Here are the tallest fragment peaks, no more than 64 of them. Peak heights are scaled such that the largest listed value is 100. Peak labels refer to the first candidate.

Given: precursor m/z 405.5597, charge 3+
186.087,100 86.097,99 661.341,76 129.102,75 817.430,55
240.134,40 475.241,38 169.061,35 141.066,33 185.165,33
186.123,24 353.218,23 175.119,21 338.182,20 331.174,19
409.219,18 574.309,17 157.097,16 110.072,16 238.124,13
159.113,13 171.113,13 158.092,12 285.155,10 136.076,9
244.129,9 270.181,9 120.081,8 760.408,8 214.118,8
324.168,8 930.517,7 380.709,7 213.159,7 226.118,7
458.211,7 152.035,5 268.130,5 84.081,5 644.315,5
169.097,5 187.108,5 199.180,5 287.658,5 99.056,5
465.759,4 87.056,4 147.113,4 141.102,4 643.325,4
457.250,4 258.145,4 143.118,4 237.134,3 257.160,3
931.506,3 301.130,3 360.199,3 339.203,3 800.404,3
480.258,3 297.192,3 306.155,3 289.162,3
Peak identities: y1 (175.119) | y2 (338.182) | y3 (475.241) | y3^2 (238.124) | y4 (574.309) | y4^2 (287.658) | y5 (661.341) | y5^2 (331.174) | y6 (760.408) | y6^2 (380.709) | y7 (817.430) | y7^2 (409.219) | y8 (930.517) | y8^2 (465.759) | b2 (186.087) | b3 (285.155) | y3-17 (458.211) | y5-18 (643.325) | y5-17 (644.315) | y7-17 (800.404) | y8-17^2 (457.250) | b2-17 (169.061) | b3-17 (268.130) | a2 (158.092) | a3 (257.160) | GV-28 internal (129.102) | IG-28 internal (143.118) | GV internal (157.097) | VS-28 internal (159.113) | VS-18 internal (169.097) | IG internal (171.113) | VI-28 internal (185.165) | NV-28 internal (186.123) | VS internal (187.108) | VI internal (213.159) | NV internal (214.118) | GVS-18 internal (226.118) | VH internal (237.134) | GVS internal (244.129) | VIG internal (270.181) | HY internal (301.130) | SVH-18 internal (306.155) | SVH internal (324.168) | imm. L/I (86.097) | imm. N (87.056) | imm. H (110.072) | imm. Y (136.076)
Candidate peptides:
#1 ANVIGVSVHYR 99%
Modifications: none | Precursor error: +0.4 ppm | Backbone bonds with an ion: 9 of 10 | Order not fixed by the main ion series: A1-N2

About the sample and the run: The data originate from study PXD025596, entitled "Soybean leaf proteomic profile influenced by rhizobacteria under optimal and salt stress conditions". Sample organism: Glycine max. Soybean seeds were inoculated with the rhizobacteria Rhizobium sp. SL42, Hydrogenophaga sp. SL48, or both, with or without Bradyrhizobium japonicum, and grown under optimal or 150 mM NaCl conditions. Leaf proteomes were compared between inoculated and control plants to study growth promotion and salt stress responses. Sample conditions: material: leaf; setting: growth chamber, vermiculite; time: 28 days after planting. For digestion, trypsin was used. Analysis was carried out on Q Exactive HF.